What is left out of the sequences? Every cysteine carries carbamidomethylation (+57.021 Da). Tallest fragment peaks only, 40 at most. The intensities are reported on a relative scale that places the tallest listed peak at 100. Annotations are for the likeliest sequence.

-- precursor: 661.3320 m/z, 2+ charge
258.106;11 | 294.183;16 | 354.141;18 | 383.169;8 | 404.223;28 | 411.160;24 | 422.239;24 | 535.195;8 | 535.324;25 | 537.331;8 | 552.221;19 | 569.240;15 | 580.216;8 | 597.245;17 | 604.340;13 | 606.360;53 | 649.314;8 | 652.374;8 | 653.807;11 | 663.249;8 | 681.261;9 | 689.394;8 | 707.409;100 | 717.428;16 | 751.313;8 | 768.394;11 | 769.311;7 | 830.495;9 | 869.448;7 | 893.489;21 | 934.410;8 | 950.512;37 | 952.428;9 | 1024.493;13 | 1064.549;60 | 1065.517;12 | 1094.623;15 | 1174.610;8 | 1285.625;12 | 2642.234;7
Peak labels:
y2 +FK: 294.18
y3 +Q: 422.24
y4 +I: 535.32
y5 +A: 606.36
y6 +T: 707.41
y7 +W: 893.49
y8 +G: 950.51
y9 +N: 1064.55
b2 +EQ: 258.11
y6-H2O: 689.39
y10-H2O: 1174.61
b3-H2O: 354.14
b4-H2O: 411.16
b5-H2O: 597.25
Candidate peptides: {"EQNGWTAIQFK": "50%", "EQNGWTALQFK": "50%"}
Observed mass: 1320.649 Da

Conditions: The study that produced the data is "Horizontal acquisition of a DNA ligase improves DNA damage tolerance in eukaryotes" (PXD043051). The biological material was derived from Adineta vaga. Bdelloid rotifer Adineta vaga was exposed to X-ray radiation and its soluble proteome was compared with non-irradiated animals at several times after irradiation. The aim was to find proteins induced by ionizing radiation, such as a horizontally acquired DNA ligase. Experimental condition: material: whole animal soluble protein extract. Digestion was done with trypsin. MS used: timsTOF Pro.